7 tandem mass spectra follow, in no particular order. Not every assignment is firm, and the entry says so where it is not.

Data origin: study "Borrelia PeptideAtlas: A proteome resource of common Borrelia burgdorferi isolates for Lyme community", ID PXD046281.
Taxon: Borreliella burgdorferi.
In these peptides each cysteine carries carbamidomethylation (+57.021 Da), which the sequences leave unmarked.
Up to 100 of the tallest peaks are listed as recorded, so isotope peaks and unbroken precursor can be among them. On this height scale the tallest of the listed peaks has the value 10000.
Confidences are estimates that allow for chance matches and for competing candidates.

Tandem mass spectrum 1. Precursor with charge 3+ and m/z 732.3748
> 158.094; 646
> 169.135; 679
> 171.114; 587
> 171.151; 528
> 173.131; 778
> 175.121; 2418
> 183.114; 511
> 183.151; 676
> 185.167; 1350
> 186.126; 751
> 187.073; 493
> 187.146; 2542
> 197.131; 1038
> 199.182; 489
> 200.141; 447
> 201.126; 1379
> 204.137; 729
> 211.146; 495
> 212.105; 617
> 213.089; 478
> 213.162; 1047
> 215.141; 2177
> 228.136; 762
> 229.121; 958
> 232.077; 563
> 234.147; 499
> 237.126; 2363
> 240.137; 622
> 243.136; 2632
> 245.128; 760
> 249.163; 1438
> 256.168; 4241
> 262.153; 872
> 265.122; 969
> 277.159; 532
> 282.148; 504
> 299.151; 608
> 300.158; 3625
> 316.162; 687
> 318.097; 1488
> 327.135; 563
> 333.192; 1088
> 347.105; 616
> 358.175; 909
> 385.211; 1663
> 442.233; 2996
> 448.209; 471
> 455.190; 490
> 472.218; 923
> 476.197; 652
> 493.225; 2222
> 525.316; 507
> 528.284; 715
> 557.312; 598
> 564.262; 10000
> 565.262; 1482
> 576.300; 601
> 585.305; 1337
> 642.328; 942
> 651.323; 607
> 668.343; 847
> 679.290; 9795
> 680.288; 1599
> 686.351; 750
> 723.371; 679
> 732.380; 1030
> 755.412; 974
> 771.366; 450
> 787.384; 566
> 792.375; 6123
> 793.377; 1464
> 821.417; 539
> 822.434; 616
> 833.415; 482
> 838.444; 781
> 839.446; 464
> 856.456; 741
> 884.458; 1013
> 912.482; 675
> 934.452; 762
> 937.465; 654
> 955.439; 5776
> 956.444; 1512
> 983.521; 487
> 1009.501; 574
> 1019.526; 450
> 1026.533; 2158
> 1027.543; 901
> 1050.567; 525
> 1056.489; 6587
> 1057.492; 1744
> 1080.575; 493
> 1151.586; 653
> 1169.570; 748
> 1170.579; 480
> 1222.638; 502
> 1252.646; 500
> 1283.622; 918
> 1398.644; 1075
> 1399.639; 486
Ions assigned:
158.094  y1-NH3+
171.114  GL internal
175.121  y1+
186.126  GK internal
187.073  EG internal
187.146  IT-CO internal
197.131  IT-H2O internal
201.126  N(deam)I-CO internal
215.141  IT internal
228.136  GLG internal
229.121  N(deam)I internal
232.077  AC internal
237.126  TY-CO internal
243.136  LE internal
245.128  y2-NH3+
249.163  YI-CO internal
262.153  y2+
265.122  TY internal
277.159  YI internal
282.148  LEG-H2O internal
300.158  LEG internal
316.162  y3-NH3+
333.192  y3+
347.105  DAC internal
358.175  GGKD internal
476.197  y4-NH3+
493.225  y4+
564.262  y5+
565.262  y5+ isotope
679.290  y6+
680.288  y6+ isotope
792.375  y7+
793.377  y7+ isotope
955.439  y8+
956.444  y8+ isotope
1009.501  b10-NH3+
1026.533  b10+
1027.543  b10+ isotope
1056.489  y9+
1057.492  y9+ isotope
1169.570  y10+
1170.579  y10+ isotope
1222.638  b12-H2O+
Peptide call: (ac)-VLEGLGGKDN(deam)ITYIDACASR
Confidence: 55%
Competing matches: (ac)-VLEGLGGKDNITYIDACASR isolated at M+1 35%
The extra dalton could be deamidation or an isotope peak.

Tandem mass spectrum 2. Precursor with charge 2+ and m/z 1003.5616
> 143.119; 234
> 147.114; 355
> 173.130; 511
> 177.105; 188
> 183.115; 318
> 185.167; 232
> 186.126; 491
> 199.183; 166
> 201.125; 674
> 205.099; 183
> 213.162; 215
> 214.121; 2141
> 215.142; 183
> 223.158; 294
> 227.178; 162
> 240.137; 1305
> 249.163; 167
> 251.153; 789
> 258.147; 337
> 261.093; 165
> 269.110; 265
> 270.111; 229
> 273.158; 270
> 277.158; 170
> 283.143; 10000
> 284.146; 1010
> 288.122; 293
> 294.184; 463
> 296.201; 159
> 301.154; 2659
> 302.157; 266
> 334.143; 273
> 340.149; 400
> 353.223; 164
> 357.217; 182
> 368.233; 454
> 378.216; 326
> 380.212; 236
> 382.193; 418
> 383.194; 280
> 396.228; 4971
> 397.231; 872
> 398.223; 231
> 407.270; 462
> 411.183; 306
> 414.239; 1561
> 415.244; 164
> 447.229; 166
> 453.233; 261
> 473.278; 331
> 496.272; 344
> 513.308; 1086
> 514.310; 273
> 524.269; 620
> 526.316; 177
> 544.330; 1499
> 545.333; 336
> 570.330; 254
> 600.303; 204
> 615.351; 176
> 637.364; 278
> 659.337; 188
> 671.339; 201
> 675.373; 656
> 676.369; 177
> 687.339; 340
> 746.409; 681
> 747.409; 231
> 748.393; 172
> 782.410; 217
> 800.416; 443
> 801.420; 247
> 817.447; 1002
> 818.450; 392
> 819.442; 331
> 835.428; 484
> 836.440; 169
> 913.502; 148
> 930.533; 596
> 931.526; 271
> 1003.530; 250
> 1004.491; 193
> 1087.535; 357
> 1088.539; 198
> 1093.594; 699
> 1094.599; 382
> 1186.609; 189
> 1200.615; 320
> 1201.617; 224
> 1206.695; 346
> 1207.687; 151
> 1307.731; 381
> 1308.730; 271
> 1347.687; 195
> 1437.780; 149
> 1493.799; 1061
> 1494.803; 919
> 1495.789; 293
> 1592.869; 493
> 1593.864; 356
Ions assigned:
147.114  y1+
277.158  y2-NH3+
294.184  y2+
407.270  y3+
526.316  y4-H2O+
544.330  y4+
545.333  y4+ isotope
675.373  y5+
676.369  y5+ isotope
746.409  y6+
747.409  y6+ isotope
800.416  y7-NH3+
801.420  y7-NH3+ isotope
817.447  y7+
818.450  y7+ isotope
819.442  y7+ 2nd isotope
913.502  y8-NH3+
930.533  y8+
931.526  y8+ isotope
1093.594  y9+
1094.599  y9+ isotope
1307.731  y11+
1308.730  y11+ isotope
1493.799  y13+
1494.803  y13+ isotope
1495.789  y13+ 2nd isotope
1592.869  y14+
1593.864  y14+ isotope
Peptide call: (ac)-GISLVGETLYIAAMHLFK isolated at M+1
Confidence: 99%
Backbone bonds with an ion: 12 of 17 | Residues the ladder does not order: G1-L4, G6-E7, T8-L9

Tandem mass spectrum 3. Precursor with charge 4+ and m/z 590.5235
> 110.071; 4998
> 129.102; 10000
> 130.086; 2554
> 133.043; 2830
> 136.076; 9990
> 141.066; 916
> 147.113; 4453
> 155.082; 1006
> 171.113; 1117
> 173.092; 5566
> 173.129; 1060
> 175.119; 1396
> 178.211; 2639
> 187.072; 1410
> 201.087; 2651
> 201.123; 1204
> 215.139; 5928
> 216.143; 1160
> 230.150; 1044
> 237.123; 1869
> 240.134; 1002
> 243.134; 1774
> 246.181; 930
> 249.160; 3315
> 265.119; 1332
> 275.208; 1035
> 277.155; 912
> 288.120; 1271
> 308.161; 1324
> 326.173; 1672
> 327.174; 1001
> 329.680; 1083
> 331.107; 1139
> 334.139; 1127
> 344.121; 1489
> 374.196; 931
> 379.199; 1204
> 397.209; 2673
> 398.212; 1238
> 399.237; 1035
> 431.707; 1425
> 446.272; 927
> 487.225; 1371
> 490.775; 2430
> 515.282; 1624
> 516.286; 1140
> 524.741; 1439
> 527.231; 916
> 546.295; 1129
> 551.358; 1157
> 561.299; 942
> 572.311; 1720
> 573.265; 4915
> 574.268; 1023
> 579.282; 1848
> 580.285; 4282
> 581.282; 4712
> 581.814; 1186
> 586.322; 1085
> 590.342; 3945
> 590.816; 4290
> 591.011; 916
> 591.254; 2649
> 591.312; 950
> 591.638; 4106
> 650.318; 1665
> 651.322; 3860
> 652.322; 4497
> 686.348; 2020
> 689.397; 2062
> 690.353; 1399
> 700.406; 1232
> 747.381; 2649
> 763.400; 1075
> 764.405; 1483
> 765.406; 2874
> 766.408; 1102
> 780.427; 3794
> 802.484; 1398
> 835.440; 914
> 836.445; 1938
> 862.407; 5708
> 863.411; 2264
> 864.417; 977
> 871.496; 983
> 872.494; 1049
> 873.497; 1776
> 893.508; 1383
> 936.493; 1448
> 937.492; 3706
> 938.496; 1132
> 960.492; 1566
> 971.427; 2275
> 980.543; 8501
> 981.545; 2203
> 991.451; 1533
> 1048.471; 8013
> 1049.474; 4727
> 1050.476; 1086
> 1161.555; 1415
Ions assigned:
110.071  H immonium
129.102  y1-H2O+
130.086  y1-NH3+
133.043  C(cam) immonium
136.076  Y immonium
147.113  y1+
230.150  b2+
246.181  y2+
344.121  NND internal
374.196  y7++
431.707  y8++
487.225  y9-H2O++
524.741  y10++
573.265  b5+
574.268  b5+ isotope
581.282  y11++
686.348  b6+
690.353  y6+
747.381  y7+
862.407  y8+
863.411  y8+ isotope
864.417  y8+ 2nd isotope
991.451  y9+
1048.471  y10+
1049.474  y10+ isotope
1050.476  y10+ 2nd isotope
1161.555  y11+
Peptide call: TKNNDICSTYIGEN(deam)GSGHYVK isolated at M+1
Confidence: 99%
Backbone bonds with an ion: 11 of 20 | Residues the ladder does not order: T1-K2, N3-D5, C7-Y10, S16-Y19

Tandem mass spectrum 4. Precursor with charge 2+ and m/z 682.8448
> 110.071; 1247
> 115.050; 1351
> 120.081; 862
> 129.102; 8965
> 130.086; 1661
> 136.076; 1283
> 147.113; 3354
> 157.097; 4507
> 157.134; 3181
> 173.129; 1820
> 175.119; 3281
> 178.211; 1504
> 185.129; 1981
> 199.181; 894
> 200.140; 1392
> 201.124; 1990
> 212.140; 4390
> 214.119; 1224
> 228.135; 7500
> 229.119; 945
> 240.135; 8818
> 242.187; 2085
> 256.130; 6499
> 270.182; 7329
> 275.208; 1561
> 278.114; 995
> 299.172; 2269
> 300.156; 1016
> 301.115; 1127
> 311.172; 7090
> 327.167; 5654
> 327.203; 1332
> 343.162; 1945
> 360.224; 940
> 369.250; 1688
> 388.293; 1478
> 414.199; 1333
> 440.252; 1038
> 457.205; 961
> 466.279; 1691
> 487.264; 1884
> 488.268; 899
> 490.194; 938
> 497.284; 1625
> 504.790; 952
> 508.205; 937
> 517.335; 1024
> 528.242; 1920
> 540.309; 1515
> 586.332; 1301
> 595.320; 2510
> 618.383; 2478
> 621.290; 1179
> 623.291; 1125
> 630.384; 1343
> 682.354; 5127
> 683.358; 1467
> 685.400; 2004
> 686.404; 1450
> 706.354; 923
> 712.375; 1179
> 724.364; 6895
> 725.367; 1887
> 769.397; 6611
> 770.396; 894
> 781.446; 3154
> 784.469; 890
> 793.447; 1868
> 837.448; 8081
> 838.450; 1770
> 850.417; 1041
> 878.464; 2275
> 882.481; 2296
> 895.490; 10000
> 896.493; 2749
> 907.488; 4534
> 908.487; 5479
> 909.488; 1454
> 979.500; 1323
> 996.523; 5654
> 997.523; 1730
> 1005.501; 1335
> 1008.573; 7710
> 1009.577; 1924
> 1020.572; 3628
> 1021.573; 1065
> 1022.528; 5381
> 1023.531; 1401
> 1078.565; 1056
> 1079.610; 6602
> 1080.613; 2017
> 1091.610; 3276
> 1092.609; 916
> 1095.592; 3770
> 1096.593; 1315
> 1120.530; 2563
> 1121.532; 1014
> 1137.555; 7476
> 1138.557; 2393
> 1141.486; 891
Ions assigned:
136.076  Y immonium
175.119  y1+
299.172  NAI internal
301.115  DNA internal
343.162  LDN internal
414.199  LDNA internal
466.279  y3+
595.320  y4+
682.354  parent++
706.354  y5-H2O+
724.364  y5+
725.367  y5+ isotope
837.448  y6+
838.450  y6+ isotope
908.487  y7+
909.488  y7+ isotope
1005.501  y8-NH3+
1022.528  y8+
1023.531  y8+ isotope
1120.530  y9-NH3+
1121.532  y9-NH3+ isotope
1137.555  y9+
1138.557  y9+ isotope
Peptide call: (ac)-ALDNAIEEYKR isolated at M+1
Confidence: 90%
Backbone bonds with an ion: 8 of 10 | Residues the ladder does not order: A1-L2, Y9-K10

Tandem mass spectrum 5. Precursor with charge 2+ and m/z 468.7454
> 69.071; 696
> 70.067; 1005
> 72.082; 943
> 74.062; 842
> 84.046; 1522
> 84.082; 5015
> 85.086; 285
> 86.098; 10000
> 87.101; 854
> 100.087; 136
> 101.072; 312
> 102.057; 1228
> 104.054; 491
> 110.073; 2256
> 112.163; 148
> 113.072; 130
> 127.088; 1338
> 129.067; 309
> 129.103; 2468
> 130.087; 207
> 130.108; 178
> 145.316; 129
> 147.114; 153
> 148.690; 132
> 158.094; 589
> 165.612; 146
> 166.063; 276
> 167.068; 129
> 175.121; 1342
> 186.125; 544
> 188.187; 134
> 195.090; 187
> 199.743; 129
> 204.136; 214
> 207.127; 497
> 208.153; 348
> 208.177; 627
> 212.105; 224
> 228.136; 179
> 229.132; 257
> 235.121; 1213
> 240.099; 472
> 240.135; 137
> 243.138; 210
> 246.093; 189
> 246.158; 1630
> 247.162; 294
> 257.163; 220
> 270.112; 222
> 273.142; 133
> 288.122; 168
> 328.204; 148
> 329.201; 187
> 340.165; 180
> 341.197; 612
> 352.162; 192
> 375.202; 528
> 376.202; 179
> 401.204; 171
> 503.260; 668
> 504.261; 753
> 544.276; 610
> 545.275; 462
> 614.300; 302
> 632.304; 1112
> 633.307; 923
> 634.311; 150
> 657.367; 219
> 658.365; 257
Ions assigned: nothing assigned
Peptide call: not identified

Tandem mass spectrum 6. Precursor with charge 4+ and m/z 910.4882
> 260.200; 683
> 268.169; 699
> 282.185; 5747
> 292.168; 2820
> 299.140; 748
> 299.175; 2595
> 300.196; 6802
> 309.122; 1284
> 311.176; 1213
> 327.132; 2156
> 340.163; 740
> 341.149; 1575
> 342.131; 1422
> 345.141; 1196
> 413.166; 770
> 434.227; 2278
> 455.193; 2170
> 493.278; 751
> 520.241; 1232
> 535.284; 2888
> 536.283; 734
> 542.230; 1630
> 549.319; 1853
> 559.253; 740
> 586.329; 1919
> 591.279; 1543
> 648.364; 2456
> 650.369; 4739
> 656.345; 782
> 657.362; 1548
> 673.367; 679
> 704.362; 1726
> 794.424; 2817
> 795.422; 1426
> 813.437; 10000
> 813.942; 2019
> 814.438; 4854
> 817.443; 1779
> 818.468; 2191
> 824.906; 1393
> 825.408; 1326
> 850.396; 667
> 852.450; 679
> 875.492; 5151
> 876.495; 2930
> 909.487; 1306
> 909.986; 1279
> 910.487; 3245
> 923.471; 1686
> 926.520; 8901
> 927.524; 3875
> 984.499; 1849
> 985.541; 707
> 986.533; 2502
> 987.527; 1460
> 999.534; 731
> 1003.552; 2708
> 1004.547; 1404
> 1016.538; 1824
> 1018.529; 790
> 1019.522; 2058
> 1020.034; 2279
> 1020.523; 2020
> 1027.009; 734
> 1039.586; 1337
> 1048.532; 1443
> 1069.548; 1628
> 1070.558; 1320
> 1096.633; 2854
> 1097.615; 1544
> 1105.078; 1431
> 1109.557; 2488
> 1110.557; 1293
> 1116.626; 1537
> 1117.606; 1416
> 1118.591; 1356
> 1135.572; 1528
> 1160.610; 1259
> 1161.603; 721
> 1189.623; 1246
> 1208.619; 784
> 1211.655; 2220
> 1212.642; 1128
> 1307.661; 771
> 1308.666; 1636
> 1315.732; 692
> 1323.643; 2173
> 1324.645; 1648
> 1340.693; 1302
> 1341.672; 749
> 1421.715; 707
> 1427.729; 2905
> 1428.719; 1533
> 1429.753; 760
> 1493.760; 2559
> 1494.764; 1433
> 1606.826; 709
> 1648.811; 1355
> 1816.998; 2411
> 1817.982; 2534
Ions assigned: nothing assigned
Peptide call: unidentified

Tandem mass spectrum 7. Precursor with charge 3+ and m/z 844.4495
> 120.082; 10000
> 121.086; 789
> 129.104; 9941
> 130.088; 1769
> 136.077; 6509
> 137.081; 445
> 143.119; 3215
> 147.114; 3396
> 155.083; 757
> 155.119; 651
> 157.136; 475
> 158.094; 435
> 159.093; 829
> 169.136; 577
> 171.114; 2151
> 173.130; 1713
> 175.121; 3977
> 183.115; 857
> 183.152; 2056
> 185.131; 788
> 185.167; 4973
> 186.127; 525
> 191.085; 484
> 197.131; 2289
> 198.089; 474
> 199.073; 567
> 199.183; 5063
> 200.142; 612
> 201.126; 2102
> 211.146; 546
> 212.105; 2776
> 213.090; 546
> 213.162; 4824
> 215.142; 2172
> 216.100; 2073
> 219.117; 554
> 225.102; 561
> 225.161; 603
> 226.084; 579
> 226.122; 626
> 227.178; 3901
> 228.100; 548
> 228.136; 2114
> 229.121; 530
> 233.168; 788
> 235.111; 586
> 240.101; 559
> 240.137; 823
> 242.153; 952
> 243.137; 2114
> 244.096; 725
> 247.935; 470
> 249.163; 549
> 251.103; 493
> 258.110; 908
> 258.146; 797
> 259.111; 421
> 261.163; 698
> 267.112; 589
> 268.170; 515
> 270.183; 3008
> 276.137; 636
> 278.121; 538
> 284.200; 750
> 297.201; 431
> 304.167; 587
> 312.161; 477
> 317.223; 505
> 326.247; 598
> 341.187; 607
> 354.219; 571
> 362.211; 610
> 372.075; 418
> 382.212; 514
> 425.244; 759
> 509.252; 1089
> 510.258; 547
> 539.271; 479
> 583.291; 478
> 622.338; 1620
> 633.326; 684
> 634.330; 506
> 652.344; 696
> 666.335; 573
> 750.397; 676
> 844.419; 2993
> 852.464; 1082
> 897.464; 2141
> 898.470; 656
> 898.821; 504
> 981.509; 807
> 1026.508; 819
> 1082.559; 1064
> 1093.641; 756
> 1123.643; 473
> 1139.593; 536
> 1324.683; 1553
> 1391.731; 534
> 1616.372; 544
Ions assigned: nothing assigned
Peptide call: unassigned